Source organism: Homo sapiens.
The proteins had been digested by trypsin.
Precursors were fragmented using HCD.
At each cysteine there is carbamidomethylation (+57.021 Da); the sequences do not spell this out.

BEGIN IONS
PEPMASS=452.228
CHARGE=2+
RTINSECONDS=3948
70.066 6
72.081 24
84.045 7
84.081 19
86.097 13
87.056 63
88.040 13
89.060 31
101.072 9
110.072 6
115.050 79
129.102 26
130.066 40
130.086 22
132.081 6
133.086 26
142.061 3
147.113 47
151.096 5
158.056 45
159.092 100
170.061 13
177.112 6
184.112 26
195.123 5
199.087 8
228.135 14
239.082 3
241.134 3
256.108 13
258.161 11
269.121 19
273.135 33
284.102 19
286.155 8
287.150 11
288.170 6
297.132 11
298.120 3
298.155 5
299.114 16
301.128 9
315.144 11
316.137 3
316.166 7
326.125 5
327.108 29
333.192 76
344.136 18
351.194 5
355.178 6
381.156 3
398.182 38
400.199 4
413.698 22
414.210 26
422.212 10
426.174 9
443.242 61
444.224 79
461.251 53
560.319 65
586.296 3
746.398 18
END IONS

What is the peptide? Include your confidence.
1. (+43.01)-NWVQWK (very high)

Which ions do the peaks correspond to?
159.092 is Imm-W, 444.224 is y3-NH3, 333.192 is y2, 560.319 is y4, 87.056 is Imm-N, 443.242 is y3-H2O, 461.251 is y3, 147.113 is y1, 158.056 is b1, 327.108 is b2-NH3, 129.102 is y1-H2O, 72.081 is Imm-V, 130.086 is y1-NH3, 84.081 is Imm-K-NH3, 746.398 is y5, 344.136 is b2, 228.135 is VQ internal, 287.150 is QW-CO internal, 315.144 is QW internal, 258.161 is WV-CO internal, 426.174 is b3-NH3, 101.072 is Imm-Q, 286.155 is WV internal, 316.166 is y2-NH3, 84.045 is Imm-Q-NH3, 326.125 is b2-H2O, 316.137 is a2

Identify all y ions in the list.
y1, y2, y3, y4 and y5.